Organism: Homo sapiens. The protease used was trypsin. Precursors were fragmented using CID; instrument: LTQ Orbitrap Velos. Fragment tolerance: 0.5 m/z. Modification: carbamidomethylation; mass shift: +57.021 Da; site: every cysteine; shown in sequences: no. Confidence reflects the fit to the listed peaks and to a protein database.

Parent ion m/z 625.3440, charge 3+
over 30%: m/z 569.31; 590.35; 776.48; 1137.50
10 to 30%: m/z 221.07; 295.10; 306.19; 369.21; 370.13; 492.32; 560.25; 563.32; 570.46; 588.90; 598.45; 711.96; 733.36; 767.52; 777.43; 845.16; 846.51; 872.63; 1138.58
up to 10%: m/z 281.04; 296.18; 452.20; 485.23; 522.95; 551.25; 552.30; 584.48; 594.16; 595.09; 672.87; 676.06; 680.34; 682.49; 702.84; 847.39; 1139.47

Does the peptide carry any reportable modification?
Reportable modification: yes; a heavy SILAC label on K2 and a heavy SILAC label on K16.

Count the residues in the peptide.
Its length is 16 residues.

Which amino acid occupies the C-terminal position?
K (lysine).

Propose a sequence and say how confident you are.
  WK(+8.01)EATIPGHLNSYTIK(+8.01) (0.99)

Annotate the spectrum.
y10++ 569.31
y14++ 776.48
y10+ 1137.50
y14-H2O++ 767.52
y10+ isotope 1138.58
y13++ 711.96
b2-NH3+ 306.19
y6+ 733.36
y7+ 846.51
y8++ 492.32
a2+ 295.10
y3+ 369.21
y10-H2O++ 560.25
b3+ 452.20
y7+ isotope 847.39
y13-H2O++ 702.84

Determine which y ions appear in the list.
y3, y6, y7, y8, y10, y13 and y14.

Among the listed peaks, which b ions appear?
b3.

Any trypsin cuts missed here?
The peptide contains none.

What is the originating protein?
Fibronectin (FN1, P02751), residues 654 to 669.